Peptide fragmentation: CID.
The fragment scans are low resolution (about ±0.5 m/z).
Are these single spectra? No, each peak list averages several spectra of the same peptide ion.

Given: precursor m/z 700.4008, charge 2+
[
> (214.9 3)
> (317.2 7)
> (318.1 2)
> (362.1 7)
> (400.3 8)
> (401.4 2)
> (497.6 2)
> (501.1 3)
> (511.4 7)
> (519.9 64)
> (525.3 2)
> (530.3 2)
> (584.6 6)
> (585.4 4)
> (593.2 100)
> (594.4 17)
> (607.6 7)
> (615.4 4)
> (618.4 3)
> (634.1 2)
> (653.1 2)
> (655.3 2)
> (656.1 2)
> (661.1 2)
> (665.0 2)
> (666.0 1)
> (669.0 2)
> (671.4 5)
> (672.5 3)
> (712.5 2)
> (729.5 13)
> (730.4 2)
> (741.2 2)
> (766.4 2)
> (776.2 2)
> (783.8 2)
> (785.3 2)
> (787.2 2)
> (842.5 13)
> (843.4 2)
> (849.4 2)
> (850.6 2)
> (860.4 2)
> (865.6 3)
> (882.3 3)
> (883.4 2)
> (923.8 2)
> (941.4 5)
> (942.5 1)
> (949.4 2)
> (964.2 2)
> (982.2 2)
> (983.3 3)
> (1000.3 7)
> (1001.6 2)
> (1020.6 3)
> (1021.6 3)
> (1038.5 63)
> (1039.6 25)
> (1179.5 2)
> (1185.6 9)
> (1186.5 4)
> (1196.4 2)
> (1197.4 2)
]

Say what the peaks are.
400.3 is y4, 501.1 is y5, 615.4 is y6, 729.5 is y7, 842.5 is y8, 941.4 is y9, 1038.5 is y10, 519.9 is y10(2+), 1185.6 is y11, 593.2 is y11(2+), 214.9 is b2, 362.1 is b3, 671.4 is b6, 1000.3 is b9, 1020.6 is y10-H2O, 1021.6 is y10-NH3, 882.3 is b8-NH3, 983.3 is b9-NH3, 401.4 is y4 M+1, 672.5 is b6 M+1, 730.4 is y7 M+1, 843.4 is y8 M+1, 883.4 is b8-NH3 M+1, 942.5 is y9 M+1, 1039.6 is y10 M+1, 1186.5 is y11 M+1

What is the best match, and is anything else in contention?
TLFPVLNNTPVGK (confident, 99%)

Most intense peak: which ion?
You are looking at y11(2+) at m/z 593.2, which corresponds to the last 11 residues (FPVLNNTPVGK), charge 2+.

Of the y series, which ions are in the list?
y4, y5, y6, y7, y8, y9, y10 and y11.